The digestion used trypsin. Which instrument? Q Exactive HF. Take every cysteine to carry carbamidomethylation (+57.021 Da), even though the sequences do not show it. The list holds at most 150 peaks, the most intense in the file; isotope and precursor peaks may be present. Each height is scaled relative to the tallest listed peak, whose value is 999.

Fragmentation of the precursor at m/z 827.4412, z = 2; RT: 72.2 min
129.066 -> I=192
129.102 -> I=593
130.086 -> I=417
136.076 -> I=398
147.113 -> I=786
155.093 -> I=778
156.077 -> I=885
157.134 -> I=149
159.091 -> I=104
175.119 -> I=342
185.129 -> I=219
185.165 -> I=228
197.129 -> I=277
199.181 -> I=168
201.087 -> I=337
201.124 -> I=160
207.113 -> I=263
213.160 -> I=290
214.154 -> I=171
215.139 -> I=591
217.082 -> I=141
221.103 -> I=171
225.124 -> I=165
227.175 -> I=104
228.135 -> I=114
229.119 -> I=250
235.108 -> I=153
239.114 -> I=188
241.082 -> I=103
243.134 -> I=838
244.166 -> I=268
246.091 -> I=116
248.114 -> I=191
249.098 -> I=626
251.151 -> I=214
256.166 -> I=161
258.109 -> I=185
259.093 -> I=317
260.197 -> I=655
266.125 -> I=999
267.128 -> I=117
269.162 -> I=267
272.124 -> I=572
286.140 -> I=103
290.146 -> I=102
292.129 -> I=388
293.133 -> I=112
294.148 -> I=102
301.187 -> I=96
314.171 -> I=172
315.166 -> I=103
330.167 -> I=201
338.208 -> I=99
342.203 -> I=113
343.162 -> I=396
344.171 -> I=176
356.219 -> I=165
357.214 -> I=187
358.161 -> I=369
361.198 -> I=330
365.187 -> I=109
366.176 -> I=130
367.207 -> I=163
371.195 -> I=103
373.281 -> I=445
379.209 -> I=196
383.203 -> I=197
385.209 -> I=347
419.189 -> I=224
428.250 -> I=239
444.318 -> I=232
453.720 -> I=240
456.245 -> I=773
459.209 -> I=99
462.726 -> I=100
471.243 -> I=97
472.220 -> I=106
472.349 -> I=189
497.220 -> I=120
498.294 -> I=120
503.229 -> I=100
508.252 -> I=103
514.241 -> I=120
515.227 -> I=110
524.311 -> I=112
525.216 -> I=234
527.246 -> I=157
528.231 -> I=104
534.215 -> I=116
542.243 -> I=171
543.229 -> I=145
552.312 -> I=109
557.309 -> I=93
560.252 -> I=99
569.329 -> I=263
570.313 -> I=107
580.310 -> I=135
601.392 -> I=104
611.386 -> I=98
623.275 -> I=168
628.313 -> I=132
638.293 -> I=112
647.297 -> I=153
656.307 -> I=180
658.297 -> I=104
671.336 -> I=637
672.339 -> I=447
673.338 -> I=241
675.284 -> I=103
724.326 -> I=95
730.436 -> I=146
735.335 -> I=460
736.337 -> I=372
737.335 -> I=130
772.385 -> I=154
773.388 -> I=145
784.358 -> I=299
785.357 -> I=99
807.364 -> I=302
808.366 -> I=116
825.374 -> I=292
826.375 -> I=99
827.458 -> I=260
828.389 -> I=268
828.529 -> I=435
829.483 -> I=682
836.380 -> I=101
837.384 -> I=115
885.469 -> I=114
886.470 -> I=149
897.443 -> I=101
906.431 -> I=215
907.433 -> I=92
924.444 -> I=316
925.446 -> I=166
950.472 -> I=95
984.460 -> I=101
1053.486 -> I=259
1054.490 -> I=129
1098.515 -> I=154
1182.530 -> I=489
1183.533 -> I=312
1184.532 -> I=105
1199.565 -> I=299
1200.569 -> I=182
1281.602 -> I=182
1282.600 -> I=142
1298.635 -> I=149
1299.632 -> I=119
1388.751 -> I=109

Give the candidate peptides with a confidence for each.
HQIEDTTVEEVLIK
Match probability: 99%

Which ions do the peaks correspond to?
ion	m/z
y1	147.11
y2	260.20
y3	373.28
y4	472.35
y5	601.39
y6	730.44
y12	1388.75
b2	266.13
b3	379.21
b4	508.25
b5	623.28
b6	724.33
b7	825.37
b8	924.44
b8^2+	462.73
b9	1053.49
b9^2+	527.25
b10	1182.53
b11	1281.60
y1-H2O	129.10
y1-NH3	130.09
b2-H2O	248.11
b2-NH3	249.10
b3-H2O	361.20
b7-H2O	807.36
b8-H2O	906.43
b8-H2O^2+	453.72
int(TVE)	330.17
int(EVL)	342.20
int(IED)	358.16
int(QIE)	371.20
int(IEDT)	459.21
int(EEVL)	471.24
b2 M+1	267.13
b7-H2O M+1	808.37
b7 M+1	826.38
b8-H2O M+1	907.43
b8 M+1	925.45
b9 M+1	1054.49
b10 M+1	1183.53
b10 M+2	1184.53
b11 M+1	1282.60
Further peaks fit a co-eluting peptide: ELIVTNSIHLDEDR (2+), giving y1 175.12, b2 243.13, y2 290.15, b3 356.22, y3 419.19, y4 534.22, y5 647.30, y6 784.36, y7 897.44, y9 1098.52, y10 1199.57, y11 1298.64